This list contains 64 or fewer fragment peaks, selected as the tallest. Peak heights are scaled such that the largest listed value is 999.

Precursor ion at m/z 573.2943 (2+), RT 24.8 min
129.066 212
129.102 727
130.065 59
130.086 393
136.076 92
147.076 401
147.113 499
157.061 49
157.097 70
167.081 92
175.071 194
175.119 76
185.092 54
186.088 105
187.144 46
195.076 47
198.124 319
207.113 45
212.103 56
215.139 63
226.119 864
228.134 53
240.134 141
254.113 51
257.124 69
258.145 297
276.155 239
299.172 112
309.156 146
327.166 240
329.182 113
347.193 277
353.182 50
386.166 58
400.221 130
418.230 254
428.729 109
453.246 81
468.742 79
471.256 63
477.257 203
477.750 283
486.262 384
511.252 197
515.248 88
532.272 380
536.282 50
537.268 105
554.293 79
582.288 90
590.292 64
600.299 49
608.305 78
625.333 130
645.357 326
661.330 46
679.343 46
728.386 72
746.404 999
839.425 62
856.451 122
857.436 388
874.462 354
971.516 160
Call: SSPQTLNAAEK [firm]
Molecular formula: C47H80N14O19; Mass error: +1.4 ppm; Matched intensity: 84%; Bonds covered: 9 of 10; Source protein: TPR domain protein (TDE_1102, Q73NQ0); Observed mass: 1144.574 Da
Explained peaks: y7 746.404, internal PQ 226.119, y1-18 129.102, y1 147.113, a2 147.076, y1-17 130.086, y8-17 857.436, y9^2 486.262, y5 532.272, y8 874.462, y6 645.357, internal PQ-28 198.124, y2-18 258.145, y9-17^2 477.750, y3 347.193, y4 418.230, internal PQT 327.166, y2 276.155, y9-18^2 477.257, b2 175.071, y9 971.516, internal PQT-18 309.156, internal PQTLNA 625.333, y4-18 400.221, y8-18 856.451, y3-18 329.182, internal LNA 299.172, y8-18^2 428.729, internal NA 186.088, internal SP-18 167.081, y5-17 515.248, internal PQTLN 554.293, internal SP-28 157.097, internal NAA 257.124, internal TL 215.139, internal NAAE 386.166, internal SP 185.092, internal LN 228.134, b3-18 254.113, b2-18 157.061, internal TL-28 187.144

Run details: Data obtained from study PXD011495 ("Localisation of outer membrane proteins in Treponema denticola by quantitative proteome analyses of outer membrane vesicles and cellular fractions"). Taxonomy: Treponema denticola ATCC 35405. Conditions of this sample: strain: ATCC 35405. Proteins were subjected to digestion with trypsin. Data acquired on Q Exactive.